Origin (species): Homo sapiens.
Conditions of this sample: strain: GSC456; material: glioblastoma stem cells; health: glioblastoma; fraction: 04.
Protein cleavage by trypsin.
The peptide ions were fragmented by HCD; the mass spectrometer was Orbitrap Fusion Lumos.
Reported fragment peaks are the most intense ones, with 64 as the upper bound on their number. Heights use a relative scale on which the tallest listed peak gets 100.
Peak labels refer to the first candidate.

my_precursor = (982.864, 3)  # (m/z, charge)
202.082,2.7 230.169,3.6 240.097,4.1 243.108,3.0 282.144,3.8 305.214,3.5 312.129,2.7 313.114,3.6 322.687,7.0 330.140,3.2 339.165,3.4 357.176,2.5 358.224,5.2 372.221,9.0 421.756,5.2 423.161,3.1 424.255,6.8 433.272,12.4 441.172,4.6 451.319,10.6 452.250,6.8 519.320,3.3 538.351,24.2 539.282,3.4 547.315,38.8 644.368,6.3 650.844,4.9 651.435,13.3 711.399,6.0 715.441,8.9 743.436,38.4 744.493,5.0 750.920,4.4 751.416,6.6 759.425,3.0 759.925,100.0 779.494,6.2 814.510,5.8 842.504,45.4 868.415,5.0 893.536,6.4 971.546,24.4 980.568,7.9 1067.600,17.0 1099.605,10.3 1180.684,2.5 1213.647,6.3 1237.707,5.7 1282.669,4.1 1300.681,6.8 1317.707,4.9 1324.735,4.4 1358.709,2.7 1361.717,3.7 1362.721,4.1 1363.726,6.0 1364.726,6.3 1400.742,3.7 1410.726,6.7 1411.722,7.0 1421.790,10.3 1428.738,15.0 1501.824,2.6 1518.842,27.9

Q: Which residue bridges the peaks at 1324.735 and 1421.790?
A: The separation is 97.055, consistent with proline (P) at residue mass 97.053.

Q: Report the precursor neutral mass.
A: Computed: 2945.570 Da. Method: (m/z − 1.00728) × 3.

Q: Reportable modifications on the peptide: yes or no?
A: Yes, list a TMTpro tag on the N-terminus and a TMTpro tag on K22.

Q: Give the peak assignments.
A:
* 759.925 = y(12)++
* 842.504 = b(5)+
* 547.315 = b(2)+
* 743.436 = b(4)+
* 1518.842 = y(12)+
* 971.546 = b(6)+
* 538.351 = y(2)+
* 1067.600 = y(7)+
* 1428.738 = b(10)+
* 651.435 = y(3)+
* 433.272 = b(1)+
* 451.319 = y(1)+
* 1099.605 = b(7)+
* 1421.790 = y(11)+
* 715.441 = a(4)+
* 980.568 = y(6)+
* 1411.722 = b(10)-NH3+
* 1300.681 = b(9)+
* 452.250 = internal PPSGL
* 1410.726 = b(10)-H2O+
* 751.416 = y(12)-NH3++
* 893.536 = y(5)+
* 644.368 = b(3)+
* 1213.647 = b(8)+
* 779.494 = y(4)+
* 711.399 = y(11)++
* 814.510 = a(5)+
* 1237.707 = y(9)+
* 1324.735 = y(10)+
* 750.920 = y(12)-H2O++
* 1282.669 = b(9)-H2O+
* 282.144 = internal PPS
* 1400.742 = a(10)+
* 305.214 = intact tag
* 339.165 = internal PPSG
* 539.282 = internal PPSGLS
* 519.320 = a(2)+
* 330.140 = internal QNS
* 243.108 = internal QN
* 202.082 = internal NS
* 312.129 = internal QNS-H2O
* 1501.824 = y(12)-NH3+
* 1180.684 = y(8)+
* 357.176 = internal VEQ

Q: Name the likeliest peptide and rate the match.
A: [+304.2071]-QNPVVEQNSQPPSGLSSNQLSK[+304.2071]
Match probability: 0.99
Next best: -